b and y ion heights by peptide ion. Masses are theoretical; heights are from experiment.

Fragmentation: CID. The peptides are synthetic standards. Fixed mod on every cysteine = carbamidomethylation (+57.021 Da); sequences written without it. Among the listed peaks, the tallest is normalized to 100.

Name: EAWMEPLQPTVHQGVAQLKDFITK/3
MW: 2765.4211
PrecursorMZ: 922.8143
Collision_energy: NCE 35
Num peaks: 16
387.166 2 b3
508.313 1 y4
518.207 1 b4
647.249 5 b5
742.915 1 y13²⁺
744.302 3 b6
857.386 1 b7
891.499 29 y16²⁺
955.528 2 y17²⁺
985.445 3 b8
1012.070 2 y18²⁺
1060.597 100 y19²⁺
1125.118 21 y20²⁺
1130.065 1 b20²⁺
1190.638 17 y21²⁺
1283.678 2 y22²⁺

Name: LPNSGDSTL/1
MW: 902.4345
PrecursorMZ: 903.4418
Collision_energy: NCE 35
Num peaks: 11
325.187 9 b3
412.219 16 b4
435.209 6 y4
469.241 10 b5
492.230 3 y5
579.262 16 y6
584.267 100 b6
671.299 28 b7
693.305 34 y7
772.347 79 b8
790.358 95 y8

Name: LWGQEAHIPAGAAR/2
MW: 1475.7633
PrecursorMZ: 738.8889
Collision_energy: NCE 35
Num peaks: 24
300.171 3 b2
374.215 2 y4
445.252 1 y5
468.240 2 b8²⁺
485.251 2 b4
542.305 100 y6
552.285 3 b10²⁺
560.797 3 y11²⁺
580.796 2 b11²⁺
589.307 32 y12²⁺
614.293 4 b5
655.389 21 y7
682.347 12 y13²⁺
685.330 4 b6
792.448 24 y8
822.389 20 b7
863.485 16 y9
935.473 62 b8
992.527 12 y10
1103.563 2 b10
1120.586 2 y11
1177.607 7 y12
1231.622 1 b12
1302.659 3 b13

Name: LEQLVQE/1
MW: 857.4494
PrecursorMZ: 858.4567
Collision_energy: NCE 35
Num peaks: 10
243.134 1 b2
276.119 1 y2
371.193 12 b3
375.187 3 y3
484.277 20 b4
488.271 2 y4
583.345 100 b5
616.330 10 y5
711.404 46 b6
745.373 2 y6

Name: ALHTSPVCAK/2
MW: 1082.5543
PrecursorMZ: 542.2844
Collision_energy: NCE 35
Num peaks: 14
304.164 11 b6²⁺
322.187 17 b3
378.181 4 y3
423.235 9 b4
450.224 100 y8²⁺
469.232 11 b9²⁺
506.766 4 y9²⁺
510.267 11 b5
574.302 17 y5
661.334 26 y6
706.388 2 b7
762.381 39 y7
899.440 4 y8
937.456 6 b9